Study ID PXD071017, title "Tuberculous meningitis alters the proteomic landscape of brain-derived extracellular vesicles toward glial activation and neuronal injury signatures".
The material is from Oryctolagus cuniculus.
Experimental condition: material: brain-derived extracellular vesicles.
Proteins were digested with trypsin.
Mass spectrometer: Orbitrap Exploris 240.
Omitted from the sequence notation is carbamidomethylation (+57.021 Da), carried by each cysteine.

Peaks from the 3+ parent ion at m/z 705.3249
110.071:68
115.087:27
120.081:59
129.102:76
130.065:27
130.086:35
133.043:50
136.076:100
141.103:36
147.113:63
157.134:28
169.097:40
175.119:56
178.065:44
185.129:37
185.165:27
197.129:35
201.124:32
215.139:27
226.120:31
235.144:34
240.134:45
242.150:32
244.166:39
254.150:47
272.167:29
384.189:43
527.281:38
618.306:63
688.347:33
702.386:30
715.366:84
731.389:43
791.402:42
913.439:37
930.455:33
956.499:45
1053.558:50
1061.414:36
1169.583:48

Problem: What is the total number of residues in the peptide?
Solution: Its length is 17 residues.

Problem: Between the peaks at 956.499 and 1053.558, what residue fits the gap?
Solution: They sit 97.059 apart, and that matches proline (P) (residue mass 97.053).

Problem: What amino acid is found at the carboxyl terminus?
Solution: Arginine (R).

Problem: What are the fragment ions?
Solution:
175.119 y1 +R
618.306 y5
731.389 y6 +I
956.499 y8 +PQ
1053.558 y9 +P
527.281 y9++
791.402 y13++
913.439 y15++ +ED
1061.414 b8
133.043 a1

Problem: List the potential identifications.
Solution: CQEDGRWEPPQISCVPR
Estimated confidence: 0.99
Runners-up: none

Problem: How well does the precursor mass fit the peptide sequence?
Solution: Error in ppm: +2.8 (calculated m/z 705.3229).